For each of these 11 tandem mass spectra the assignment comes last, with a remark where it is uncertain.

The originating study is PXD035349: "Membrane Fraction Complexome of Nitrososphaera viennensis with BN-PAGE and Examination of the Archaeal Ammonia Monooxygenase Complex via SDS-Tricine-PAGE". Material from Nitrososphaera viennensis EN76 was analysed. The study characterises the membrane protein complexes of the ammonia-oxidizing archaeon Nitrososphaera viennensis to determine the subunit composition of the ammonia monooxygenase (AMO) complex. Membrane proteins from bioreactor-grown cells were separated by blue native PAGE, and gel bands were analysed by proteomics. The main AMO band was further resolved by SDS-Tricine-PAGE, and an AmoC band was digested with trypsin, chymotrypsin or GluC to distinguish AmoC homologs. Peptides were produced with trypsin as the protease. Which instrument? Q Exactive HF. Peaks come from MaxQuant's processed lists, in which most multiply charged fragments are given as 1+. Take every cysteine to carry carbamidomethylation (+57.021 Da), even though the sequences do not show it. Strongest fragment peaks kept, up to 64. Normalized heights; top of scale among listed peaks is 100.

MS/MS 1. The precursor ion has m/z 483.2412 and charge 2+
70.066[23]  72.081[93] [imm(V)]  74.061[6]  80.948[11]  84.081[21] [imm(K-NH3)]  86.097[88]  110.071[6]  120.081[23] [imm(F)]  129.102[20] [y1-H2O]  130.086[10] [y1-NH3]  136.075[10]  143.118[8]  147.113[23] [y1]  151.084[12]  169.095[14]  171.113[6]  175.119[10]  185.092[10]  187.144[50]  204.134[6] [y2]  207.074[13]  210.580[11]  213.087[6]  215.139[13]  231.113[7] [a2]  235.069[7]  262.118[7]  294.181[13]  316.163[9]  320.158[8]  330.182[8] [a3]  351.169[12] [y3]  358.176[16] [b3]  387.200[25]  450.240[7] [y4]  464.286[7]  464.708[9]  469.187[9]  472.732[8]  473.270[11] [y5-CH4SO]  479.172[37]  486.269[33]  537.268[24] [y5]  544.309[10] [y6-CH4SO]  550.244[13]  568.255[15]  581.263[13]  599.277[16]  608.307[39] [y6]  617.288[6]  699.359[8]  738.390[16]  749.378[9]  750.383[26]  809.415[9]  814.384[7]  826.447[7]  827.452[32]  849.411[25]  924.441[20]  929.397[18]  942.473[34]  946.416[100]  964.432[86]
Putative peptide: [Gln->pyro-Glu]-QFVASVM[Oxidation]GK, confident
Backbone bonds with an ion: 6 of 8
Residues the ladder does not order: Q1-V3

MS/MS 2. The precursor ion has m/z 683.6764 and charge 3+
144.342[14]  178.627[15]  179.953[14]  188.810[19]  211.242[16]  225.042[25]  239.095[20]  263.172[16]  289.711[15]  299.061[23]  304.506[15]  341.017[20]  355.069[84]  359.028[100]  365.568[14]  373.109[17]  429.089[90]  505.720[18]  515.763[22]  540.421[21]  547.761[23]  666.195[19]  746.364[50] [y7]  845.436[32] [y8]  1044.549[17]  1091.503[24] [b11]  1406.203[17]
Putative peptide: DGKPASAATYELVIQDADGK, tentative

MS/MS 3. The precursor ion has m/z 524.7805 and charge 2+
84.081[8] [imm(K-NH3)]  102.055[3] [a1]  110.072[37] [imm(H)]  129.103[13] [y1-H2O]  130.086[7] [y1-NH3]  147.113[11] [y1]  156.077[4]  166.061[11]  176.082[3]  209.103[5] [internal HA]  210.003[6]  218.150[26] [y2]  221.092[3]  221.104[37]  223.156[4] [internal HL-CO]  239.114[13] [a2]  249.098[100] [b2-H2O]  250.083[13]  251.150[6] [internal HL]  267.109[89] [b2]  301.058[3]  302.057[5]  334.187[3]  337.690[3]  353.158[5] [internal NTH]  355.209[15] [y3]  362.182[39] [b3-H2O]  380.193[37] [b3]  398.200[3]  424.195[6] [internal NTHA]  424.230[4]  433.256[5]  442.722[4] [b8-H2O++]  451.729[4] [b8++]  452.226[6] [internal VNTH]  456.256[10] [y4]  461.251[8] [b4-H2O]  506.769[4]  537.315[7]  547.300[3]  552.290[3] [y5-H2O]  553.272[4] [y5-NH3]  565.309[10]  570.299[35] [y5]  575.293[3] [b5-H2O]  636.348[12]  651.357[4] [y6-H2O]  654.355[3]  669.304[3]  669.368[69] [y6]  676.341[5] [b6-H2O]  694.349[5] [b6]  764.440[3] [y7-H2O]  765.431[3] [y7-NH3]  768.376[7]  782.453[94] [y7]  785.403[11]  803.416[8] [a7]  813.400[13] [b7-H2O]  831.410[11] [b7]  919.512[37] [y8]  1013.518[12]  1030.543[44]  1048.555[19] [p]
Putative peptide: EHLVNTHAK, confident
Backbone bonds with an ion: 8 of 8
Residues the ladder does not order: none

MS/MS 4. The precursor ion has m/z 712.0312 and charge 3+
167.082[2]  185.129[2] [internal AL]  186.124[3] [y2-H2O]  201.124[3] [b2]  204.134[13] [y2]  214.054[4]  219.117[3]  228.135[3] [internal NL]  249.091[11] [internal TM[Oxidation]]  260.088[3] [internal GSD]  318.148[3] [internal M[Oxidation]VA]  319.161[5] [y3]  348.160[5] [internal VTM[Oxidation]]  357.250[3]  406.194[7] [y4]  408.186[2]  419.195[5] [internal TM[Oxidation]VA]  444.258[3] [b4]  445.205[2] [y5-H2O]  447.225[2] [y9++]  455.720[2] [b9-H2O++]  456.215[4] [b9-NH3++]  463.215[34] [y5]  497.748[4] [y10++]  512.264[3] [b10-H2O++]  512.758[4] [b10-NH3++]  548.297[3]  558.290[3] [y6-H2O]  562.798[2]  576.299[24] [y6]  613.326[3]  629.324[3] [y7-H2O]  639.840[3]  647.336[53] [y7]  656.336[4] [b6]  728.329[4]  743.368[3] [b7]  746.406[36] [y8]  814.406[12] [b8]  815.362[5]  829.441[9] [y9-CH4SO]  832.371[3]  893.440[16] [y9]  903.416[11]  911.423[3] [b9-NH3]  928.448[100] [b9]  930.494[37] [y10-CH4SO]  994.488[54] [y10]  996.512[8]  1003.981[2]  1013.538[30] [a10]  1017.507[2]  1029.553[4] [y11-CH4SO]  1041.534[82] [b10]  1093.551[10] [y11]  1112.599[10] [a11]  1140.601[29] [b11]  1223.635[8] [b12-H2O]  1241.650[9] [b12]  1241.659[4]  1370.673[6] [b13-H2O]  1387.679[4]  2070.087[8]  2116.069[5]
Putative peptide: LSSRPDSANLVTM[Oxidation]VALGSDGK, confident
Backbone bonds with an ion: 16 of 20
Residues the ladder does not order: L1-S2, S3-R4, P5-D6, G20-K21

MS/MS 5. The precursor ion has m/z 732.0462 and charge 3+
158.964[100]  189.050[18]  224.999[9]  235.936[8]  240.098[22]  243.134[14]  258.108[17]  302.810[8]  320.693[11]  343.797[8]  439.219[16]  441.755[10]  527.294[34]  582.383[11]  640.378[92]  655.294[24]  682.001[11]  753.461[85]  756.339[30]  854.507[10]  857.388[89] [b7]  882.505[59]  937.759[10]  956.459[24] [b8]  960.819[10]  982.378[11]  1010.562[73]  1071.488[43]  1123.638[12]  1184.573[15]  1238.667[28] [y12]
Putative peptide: EEQELEVVPAGVPETDALRI, tentative

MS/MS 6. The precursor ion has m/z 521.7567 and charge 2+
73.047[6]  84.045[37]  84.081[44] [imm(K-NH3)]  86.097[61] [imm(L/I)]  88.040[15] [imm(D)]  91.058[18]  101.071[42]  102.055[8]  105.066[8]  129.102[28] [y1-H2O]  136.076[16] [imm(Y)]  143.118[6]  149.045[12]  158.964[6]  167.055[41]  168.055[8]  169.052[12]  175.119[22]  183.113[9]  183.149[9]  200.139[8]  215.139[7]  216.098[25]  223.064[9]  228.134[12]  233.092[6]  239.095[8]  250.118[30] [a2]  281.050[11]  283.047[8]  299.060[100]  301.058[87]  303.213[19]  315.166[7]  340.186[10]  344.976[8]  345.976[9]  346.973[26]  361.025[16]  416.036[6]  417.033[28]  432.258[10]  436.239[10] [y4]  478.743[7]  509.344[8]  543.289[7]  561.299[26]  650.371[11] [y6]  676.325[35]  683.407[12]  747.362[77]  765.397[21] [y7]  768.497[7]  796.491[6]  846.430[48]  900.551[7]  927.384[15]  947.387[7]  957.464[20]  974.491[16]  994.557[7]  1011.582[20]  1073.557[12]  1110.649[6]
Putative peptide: NYDTLSTTK, fairly confident
Backbone bonds with an ion: 3 of 8
Residues the ladder does not order: N1-Y2, T4-L5, S6-K9

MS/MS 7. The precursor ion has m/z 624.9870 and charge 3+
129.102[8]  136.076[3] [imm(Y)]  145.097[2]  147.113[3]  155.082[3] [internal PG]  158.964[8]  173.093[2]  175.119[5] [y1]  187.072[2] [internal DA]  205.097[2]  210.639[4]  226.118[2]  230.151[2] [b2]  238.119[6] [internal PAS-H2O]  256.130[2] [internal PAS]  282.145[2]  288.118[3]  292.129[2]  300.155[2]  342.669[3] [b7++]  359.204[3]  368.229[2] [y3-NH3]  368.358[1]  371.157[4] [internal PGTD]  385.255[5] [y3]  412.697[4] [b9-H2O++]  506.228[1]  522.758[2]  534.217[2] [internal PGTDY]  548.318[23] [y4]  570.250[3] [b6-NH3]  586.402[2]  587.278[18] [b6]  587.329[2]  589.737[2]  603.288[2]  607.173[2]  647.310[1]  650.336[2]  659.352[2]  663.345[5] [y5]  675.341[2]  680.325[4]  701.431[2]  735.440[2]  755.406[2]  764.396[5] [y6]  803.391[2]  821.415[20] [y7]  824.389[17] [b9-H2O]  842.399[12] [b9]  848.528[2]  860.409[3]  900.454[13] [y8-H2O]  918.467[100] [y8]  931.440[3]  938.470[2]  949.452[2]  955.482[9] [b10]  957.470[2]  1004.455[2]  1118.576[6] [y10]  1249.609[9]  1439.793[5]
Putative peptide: TKGDANPASIPGTDYPIR, confident
Backbone bonds with an ion: 12 of 17
Residues the ladder does not order: T1-K2, G3-N6, P16-I17

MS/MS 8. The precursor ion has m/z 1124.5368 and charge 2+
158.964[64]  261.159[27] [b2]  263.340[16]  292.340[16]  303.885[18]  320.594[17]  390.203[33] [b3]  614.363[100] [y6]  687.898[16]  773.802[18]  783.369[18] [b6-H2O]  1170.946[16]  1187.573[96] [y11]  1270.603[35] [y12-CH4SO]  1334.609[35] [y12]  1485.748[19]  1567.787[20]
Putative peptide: FLEYFTIM[Oxidation]PVDM[Oxidation]DPSGVVR, fairly confident
Backbone bonds with an ion: 5 of 18
Residues the ladder does not order: F1-L2, Y4-I7, P9-D13, P14-R19

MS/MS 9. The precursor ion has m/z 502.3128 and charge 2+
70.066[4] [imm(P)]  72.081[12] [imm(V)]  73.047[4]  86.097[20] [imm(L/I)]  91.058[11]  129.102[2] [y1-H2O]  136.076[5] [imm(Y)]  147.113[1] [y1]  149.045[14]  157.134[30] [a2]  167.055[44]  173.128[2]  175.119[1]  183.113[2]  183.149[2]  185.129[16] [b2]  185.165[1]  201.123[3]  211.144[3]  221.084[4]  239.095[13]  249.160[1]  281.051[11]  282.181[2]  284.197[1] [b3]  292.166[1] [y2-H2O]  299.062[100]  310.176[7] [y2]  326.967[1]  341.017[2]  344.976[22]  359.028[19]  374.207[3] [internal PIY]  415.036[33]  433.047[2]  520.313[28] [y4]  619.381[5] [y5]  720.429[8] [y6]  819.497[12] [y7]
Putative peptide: AIVTVPIYK, confident
Backbone bonds with an ion: 6 of 8
Residues the ladder does not order: A1-I2, P6-I7

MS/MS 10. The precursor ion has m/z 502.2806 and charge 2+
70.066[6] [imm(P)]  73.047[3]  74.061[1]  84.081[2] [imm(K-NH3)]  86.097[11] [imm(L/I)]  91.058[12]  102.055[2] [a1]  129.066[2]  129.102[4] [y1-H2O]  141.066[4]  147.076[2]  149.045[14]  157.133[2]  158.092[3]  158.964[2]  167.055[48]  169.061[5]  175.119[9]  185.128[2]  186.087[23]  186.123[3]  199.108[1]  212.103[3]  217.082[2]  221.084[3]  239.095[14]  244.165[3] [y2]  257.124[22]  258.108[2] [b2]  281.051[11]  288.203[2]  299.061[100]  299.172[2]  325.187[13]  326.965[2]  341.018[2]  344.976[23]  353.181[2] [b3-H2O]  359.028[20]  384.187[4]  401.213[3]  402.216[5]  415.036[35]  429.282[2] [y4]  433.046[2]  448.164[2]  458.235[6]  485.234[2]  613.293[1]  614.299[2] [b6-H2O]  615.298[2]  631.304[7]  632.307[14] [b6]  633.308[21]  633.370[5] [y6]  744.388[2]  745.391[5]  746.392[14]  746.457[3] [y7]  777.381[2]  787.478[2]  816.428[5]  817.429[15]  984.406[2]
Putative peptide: EQLGFGKPK, fairly confident
Backbone bonds with an ion: 5 of 8
Residues the ladder does not order: E1-Q2, G4-F5, P8-K9

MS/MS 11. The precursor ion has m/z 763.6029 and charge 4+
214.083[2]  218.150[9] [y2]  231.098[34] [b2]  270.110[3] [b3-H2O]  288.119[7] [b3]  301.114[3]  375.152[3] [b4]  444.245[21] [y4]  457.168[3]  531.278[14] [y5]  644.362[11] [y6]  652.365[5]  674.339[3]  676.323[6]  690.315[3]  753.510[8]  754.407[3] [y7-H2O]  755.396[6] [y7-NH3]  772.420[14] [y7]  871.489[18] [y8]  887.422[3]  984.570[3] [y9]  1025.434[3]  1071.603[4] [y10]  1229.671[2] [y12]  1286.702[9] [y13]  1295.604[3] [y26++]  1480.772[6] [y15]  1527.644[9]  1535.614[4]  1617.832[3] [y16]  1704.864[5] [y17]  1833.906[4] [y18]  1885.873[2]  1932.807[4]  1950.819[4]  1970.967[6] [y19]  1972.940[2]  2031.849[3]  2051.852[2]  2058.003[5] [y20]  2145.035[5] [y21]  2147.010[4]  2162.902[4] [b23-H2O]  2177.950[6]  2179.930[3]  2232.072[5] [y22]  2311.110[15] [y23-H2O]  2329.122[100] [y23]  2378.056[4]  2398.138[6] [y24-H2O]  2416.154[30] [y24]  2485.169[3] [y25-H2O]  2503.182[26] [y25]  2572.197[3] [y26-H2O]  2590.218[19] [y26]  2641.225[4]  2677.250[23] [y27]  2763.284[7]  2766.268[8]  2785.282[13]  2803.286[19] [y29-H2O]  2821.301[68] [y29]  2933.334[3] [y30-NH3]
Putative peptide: TEGSSSSSPSSSHESHGHGGTSIVQLSPEAK, confident
Backbone bonds with an ion: 25 of 30
Residues the ladder does not order: T1-E2, G17-H18, G20-T21, P28-E29, A30-K31